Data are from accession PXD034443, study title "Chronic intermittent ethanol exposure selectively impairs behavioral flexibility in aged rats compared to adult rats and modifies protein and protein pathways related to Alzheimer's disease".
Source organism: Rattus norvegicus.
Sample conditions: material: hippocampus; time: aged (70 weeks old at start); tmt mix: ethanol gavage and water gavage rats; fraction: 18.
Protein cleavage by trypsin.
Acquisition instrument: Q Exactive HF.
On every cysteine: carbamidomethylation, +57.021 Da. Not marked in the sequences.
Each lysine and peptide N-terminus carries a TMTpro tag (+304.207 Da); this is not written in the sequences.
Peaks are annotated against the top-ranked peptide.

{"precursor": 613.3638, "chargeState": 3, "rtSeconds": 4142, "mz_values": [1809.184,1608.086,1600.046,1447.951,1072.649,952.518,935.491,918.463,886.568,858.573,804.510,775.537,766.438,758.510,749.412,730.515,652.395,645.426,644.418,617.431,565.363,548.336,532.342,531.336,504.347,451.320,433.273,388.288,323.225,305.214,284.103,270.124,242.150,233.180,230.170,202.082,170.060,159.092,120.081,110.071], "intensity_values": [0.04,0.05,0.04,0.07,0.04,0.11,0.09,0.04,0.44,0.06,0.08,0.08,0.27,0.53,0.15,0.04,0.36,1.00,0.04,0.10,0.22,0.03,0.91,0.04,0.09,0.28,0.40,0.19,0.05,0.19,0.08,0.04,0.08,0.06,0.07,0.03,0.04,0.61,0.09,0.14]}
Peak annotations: y1 = 451.32, y2 = 565.36, y3 = 652.40, y4 = 766.44, y5 = 952.52, b1 = 433.27, b2 = 532.34, b3 = 645.43, b4 = 758.51, b5 = 886.57, b6 = 1072.65, y2-NH3 = 548.34, y4-NH3 = 749.41, y5-NH3 = 935.49, a2 = 504.35, a3 = 617.43, a4 = 730.52, a5 = 858.57, NS internal = 202.08, LQ internal = 242.15, immonium W = 159.09, tag ion = 305.21
Candidate peptides: {"QVILQWNSNK": "very strong"}
Formula: C71[13C]14H138N18[15N]4O22
Calculated mass: 1837.0707 Da
Mass error: -0.6 ppm
Explained intensity: 83%
Cleavages seen: 9 of 9
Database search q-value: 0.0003
Protein match: Integrin beta (Itgb8, A0ABK0L719)
Organism: Rattus norvegicus
Measured neutral mass: 1837.070 Da